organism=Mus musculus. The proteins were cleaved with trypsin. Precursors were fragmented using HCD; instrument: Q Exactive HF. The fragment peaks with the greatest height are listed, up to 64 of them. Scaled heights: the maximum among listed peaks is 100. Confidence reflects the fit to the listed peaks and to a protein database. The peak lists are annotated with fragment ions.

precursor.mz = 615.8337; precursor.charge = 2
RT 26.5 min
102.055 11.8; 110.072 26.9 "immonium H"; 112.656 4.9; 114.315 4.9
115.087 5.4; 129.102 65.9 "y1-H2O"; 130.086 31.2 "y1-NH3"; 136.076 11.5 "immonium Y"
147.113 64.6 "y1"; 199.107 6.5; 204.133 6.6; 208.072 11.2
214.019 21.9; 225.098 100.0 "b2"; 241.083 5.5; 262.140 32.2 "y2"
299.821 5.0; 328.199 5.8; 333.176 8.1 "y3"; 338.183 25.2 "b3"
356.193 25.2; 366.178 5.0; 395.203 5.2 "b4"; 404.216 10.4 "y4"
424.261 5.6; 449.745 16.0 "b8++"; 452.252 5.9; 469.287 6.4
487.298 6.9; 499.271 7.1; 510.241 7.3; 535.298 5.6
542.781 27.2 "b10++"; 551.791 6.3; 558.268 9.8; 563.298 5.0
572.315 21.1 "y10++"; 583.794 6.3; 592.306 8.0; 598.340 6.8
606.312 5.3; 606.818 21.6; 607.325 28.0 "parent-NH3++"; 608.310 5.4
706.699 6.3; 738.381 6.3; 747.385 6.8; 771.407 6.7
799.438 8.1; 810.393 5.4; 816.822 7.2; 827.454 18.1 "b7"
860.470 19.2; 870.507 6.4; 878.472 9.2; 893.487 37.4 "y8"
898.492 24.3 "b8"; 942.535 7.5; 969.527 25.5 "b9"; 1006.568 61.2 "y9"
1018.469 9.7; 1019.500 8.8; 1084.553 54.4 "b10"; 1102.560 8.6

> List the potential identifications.
SHLGRYLAADK (0.99)

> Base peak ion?
Ion b2 is the peak at m/z 225.098: the first 2 residues (SH), charge 1+.

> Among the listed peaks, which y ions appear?
y1, y2, y3, y4, y8, y9 and y10.

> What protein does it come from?
Fascin (Fscn1, Q61553), residues 64 to 74.

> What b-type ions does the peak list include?
b2, b3, b4, b7, b8, b9 and b10.